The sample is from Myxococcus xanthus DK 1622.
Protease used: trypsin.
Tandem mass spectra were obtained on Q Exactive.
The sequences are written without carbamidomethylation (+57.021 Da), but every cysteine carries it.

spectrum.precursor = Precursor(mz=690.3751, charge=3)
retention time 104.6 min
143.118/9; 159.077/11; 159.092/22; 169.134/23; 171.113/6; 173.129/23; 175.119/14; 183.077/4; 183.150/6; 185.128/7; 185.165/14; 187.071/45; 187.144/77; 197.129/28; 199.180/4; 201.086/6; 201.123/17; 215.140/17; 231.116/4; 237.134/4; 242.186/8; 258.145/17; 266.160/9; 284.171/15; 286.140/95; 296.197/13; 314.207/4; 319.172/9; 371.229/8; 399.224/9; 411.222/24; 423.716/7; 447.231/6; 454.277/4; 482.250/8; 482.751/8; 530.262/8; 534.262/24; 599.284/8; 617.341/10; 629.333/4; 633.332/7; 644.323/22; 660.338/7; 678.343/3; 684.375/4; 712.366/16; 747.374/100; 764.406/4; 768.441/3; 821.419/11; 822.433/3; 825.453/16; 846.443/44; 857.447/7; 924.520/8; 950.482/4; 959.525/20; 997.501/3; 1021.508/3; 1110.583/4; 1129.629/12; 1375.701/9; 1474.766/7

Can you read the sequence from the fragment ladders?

The 3+ precursor ion, m/z 690.3751, has neutral mass 2068.103 Da.

Reading from the C-terminal end, the y series starts at water plus a proton (19.018):
y1 175.119: +156.101 = R
y3 319.172: +144.053 = a gap (could be G + S, in either order)
y4 447.231: +128.059 = Q
y5 534.262: +87.031 = S
y6 633.332: +99.070 = V
y ion 747.374: +114.042 = perhaps N, or G + G
y ion 846.443: +99.069 = V
y ion 959.525: +113.082 = L/I
y ion 1129.629: +170.104 = a gap (could be A + V, or G + L/I, in either order)
y ion 1375.701: +246.072 = a gap (could be D + M, in either order)
y ion 1474.766: +99.065 = V
Difference between MH+ and the last y ion: 594.34 = a stretch of undetermined residues

b ions read from the N-terminal end; the starting point is a proton (1.007):
b ion 187.071: +186.064 = a gap (could be W, or A + D, or E + G, in either order)
b ion 286.140: +99.069 = V
b ion 399.224: +113.084 = L/I
b ion 997.501: +598.277 = a stretch of undetermined residues
b ion 1110.583: +113.082 = L/I

The complement of y 1474.766 lies 196.13 from b 399.224: a gap (could be P + V, in either order)
The complement of y 1129.629 lies 57.01 from b 997.501: G

From these steps alone: {186.064}VL{196.13}V{246.072}GLLV{114.042}VSQ{144.053}R. Any L could be I.

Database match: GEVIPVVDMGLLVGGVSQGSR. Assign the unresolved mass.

Gap 186.064 -> GE (186.064)
Gap 196.13 -> PV (196.121)
Gap 246.072 -> DM (246.067)
Gap 114.042 -> GG (114.043)
Gap 144.053 -> GS (144.053)
The peptide's calculated mass is 2068.099 Da.

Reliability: 99%
Fragment matches: {"175.12": "y1+", "319.17": "y3+", "447.23": "y4+", "534.26": "y5+", "633.33": "y6+", "747.37": "y8+", "846.44": "y9+", "959.53": "y10+", "1129.63": "y12+", "1375.70": "y14+", "1474.77": "y15+", "187.07": "b2+", "286.14": "b3+", "399.22": "b4+", "997.50": "b10+", "1110.58": "b11+", "159.08": "a2+", "258.15": "a3+", "371.23": "a4+", "684.38": "precursor-H2O+++", "143.12": "internal GL-CO", "169.13": "internal PV-CO", "171.11": "internal GL", "197.13": "internal PV", "296.20": "internal PVV", "411.22": "internal PVVD", "599.28": "internal PVVDMG"}